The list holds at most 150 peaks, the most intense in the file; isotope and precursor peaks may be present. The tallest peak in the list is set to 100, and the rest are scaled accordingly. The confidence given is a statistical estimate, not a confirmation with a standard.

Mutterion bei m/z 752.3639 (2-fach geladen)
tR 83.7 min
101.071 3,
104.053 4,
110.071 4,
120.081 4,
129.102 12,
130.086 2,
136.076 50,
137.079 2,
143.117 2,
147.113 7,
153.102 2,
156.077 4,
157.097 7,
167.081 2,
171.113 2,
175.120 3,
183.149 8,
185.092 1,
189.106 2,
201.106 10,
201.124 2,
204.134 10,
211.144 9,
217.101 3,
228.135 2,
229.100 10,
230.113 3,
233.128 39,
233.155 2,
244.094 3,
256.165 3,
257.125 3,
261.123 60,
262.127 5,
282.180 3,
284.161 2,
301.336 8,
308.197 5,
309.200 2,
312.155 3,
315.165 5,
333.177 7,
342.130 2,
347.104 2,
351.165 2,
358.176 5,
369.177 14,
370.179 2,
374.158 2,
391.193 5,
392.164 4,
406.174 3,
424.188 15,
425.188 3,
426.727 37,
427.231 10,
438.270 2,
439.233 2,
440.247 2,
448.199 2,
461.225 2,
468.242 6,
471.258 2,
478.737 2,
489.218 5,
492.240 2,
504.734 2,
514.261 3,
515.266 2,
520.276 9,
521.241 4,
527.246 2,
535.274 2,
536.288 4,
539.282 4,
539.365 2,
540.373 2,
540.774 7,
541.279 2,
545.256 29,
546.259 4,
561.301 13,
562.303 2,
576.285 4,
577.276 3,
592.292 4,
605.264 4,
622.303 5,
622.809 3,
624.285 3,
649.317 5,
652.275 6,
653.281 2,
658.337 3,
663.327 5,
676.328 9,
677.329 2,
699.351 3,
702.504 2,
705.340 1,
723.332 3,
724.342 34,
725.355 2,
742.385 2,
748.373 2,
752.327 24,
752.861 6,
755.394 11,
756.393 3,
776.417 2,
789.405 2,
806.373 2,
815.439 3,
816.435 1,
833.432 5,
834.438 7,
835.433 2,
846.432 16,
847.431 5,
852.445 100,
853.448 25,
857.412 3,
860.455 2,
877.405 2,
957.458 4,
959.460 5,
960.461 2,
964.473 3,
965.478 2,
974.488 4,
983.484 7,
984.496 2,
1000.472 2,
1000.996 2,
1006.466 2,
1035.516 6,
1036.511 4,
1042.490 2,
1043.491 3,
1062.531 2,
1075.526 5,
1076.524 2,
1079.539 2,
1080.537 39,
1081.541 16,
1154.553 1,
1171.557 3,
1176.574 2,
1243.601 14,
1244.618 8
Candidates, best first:
1. YPYPMPPLPDEGK (high)
Formula: C71H102N14O20S
Monoisotopic mass: 1502.7116 Da
Backbone bonds with an ion: 11 of 12
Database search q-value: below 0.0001
Protein match: Disintegrin and metalloproteinase domain-containing protein 22 (Adam22, Q9R1V6)
Location: 878-890
Neutral mass: 1502.713 Da
Labelled peaks:
104.05: M immonium
129.10: y1-H2O+
130.09: y1-NH3+
136.08: Y immonium
137.08: Y immonium iso1
147.11: y1+
183.15: internal PL-CO
201.11: internal PM-CO
204.13: y2+
211.14: internal PL
229.10: internal PM
233.13: a2+
261.12: b2+
262.13: b2+ iso1
308.20: internal PPL
309.20: internal PPL iso1
315.17: y3-H2O+
333.18: y3+
342.13: internal PDE
358.18: internal PYP
392.16: internal YPM
406.17: b3-H2O+
424.19: b3+
425.19: b3+ iso1
426.73: y8++
427.23: y8++ iso1
439.23: internal MPPL
448.20: y4+
489.22: internal PYPM
520.28: internal PPLPD
521.24: b4+
527.25: y5-H2O+
536.29: internal PMPPL
540.77: y10++
541.28: y10++ iso1
545.26: y5+
546.26: y5+ iso1
622.30: y11++
622.81: y11++ iso1
624.29: a5+
649.32: internal PPLPDE
652.28: b5+
653.28: b5+ iso1
658.34: y6+
755.39: y7+
756.39: y7+ iso1
834.44: y8-H2O+
852.45: y8+
853.45: y8+ iso1
959.46: b8+
960.46: b8+ iso1
983.48: y9+
984.50: y9+ iso1
1062.53: y10-H2O+
1080.54: y10+
1081.54: y10+ iso1
1171.56: b10+
1243.60: y11+

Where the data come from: Sample from Mus musculus. Sample conditions: strain: C57BL/10J; extract: SDS lysate, MED FASP LysC and trypsin digest. The digest was prepared with trypsin. Acquired on Q Exactive HF with HCD.